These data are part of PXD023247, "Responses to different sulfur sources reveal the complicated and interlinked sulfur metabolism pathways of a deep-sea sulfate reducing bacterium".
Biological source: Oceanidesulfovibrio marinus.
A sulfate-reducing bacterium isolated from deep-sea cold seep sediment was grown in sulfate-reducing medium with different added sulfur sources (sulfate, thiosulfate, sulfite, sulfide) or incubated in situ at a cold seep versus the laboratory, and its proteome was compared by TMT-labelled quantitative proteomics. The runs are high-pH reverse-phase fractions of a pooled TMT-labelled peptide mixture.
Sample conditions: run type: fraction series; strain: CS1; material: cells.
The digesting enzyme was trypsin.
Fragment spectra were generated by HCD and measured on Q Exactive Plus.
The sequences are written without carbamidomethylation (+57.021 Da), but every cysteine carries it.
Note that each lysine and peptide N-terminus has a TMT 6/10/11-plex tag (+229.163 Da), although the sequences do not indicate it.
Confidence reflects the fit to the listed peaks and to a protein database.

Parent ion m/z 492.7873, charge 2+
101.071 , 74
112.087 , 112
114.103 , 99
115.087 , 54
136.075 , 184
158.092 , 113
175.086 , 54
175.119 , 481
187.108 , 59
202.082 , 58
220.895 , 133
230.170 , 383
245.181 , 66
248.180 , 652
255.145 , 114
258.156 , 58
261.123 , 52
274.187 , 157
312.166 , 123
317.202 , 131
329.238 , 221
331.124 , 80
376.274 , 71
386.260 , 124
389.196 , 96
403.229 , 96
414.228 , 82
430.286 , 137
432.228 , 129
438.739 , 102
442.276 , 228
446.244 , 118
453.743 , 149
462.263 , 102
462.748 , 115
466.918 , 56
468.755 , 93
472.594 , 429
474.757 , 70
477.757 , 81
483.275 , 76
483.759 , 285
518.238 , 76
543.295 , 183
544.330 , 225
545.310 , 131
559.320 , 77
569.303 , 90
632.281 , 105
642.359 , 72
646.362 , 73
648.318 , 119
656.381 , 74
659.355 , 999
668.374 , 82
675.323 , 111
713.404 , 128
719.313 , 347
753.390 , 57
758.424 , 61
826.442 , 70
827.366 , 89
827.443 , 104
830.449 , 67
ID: SPELGPR
Probability correct: 95%
PTMs: only the fixed ones
Formula: C40[13C]4H74N11[15N]O13
Monoisotopic mass: 983.5603 Da
Precursor mass error: -0.2 ppm
Explained intensity: 24%
Bond coverage: 5 of 6
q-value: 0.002
Order taken from the database: P2-E3
Explained peaks:
101.071 , 74 [?]
112.087 , 112 [imm. R-NH3]
114.103 , 99 [?]
115.087 , 54 [?]
136.075 , 184 [?]
158.092 , 113 [y1-NH3]
175.086 , 54 [?]
175.119 , 481 [y1]
187.108 , 59 [?]
202.082 , 58 [?]
220.895 , 133 [?]
230.170 , 383 [whole tag]
245.181 , 66 [?]
248.180 , 652 [?]
255.145 , 114 [y2-NH3]
258.156 , 58 [?]
261.123 , 52 [?]
274.187 , 157 [?]
312.166 , 123 [y3-NH3]
317.202 , 131 [b1]
329.238 , 221 [?]
331.124 , 80 [?]
376.274 , 71 [?]
386.260 , 124 [a2]
389.196 , 96 [?]
403.229 , 96 [?]
414.228 , 82 [?]
430.286 , 137 [?]
432.228 , 129 [?]
438.739 , 102 [?]
442.276 , 228 [y4]
446.244 , 118 [?]
453.743 , 149 [?]
462.263 , 102 [?]
462.748 , 115 [?]
466.918 , 56 [?]
468.755 , 93 [?]
472.594 , 429 [?]
474.757 , 70 [?]
477.757 , 81 [?]
483.275 , 76 [?]
483.759 , 285 [?]
518.238 , 76 [?]
543.295 , 183 [b3]
544.330 , 225 [?]
545.310 , 131 [?]
559.320 , 77 [?]
569.303 , 90 [?]
632.281 , 105 [?]
642.359 , 72 [?]
646.362 , 73 [?]
648.318 , 119 [?]
656.381 , 74 [b4]
659.355 , 999 [?]
668.374 , 82 [y6]
675.323 , 111 [?]
713.404 , 128 [b5]
719.313 , 347 [?]
753.390 , 57 [?]
758.424 , 61 [?]
826.442 , 70 [?]
827.366 , 89 [?]
827.443 , 104 [?]
830.449 , 67 [?]